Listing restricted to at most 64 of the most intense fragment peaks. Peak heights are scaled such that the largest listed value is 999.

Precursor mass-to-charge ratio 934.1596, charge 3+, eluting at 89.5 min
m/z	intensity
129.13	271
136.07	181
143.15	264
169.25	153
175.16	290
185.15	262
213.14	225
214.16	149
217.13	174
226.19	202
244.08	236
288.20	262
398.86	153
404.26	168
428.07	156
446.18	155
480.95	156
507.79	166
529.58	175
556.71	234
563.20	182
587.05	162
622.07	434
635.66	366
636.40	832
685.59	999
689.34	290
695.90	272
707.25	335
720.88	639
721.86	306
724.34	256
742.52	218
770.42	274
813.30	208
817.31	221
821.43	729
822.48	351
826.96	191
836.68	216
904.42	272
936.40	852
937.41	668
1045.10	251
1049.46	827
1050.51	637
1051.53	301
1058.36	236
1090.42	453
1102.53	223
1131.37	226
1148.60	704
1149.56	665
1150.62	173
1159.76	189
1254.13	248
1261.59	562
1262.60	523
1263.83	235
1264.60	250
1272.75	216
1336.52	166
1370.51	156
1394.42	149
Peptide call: AVPDPVHSPVSEGPAVLVLDNGSFQLR
Conf.: probable
Could also be: none close
Mods: none; Calculated monoisotopic mass: 2799.4555 Da; Share of listed intensity explained: 44%; Bond coverage: 11 of 26; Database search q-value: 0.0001; Observed mass: 2799.457 Da
Interpreted peaks:
129.13	271	none
136.07	181	none
143.15	264	a(2)
169.25	153	none
175.16	290	y(1)
185.15	262	none
213.14	225	none
214.16	149	none
217.13	174	none
226.19	202	none
244.08	236	none
288.20	262	y(2)
398.86	153	none
404.26	168	none
428.07	156	none
446.18	155	none
480.95	156	none
507.79	166	none
529.58	175	none
556.71	234	none
563.20	182	y(4)
587.05	162	none
622.07	434	none
635.66	366	none
636.40	832	none
685.59	999	b(14) 2+
689.34	290	y(6)-H2O
695.90	272	none
707.25	335	y(6)
720.88	639	b(15) 2+
721.86	306	none
724.34	256	none
742.52	218	none
770.42	274	b(16) 2+
813.30	208	none
817.31	221	none
821.43	729	y(7)
822.48	351	y(7) M+1
826.96	191	b(17) 2+
836.68	216	none
904.42	272	none
936.40	852	y(8)
937.41	668	none
1045.10	251	none
1049.46	827	y(9)
1050.51	637	y(9) M+1
1051.53	301	none
1058.36	236	none
1090.42	453	none
1102.53	223	y(21)-H2O 2+
1131.37	226	none
1148.60	704	y(10)
1149.56	665	none
1150.62	173	none
1159.76	189	none
1254.13	248	none
1261.59	562	y(11)
1262.60	523	y(11) M+1
1263.83	235	none
1264.60	250	none
1272.75	216	none
1336.52	166	none
1370.51	156	none
1394.42	149	none

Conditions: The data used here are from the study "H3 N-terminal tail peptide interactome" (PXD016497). Biological source: Xenopus laevis. The sample: material: egg extract; extract: biotinylated H3.3 N-terminal tail peptide pull-down, streptavidin beads. Cleaved with trypsin. Fragmentation by HCD; spectra measured on Orbitrap Fusion. Fragments were measured at unit resolution, so match them within 0.5 m/z.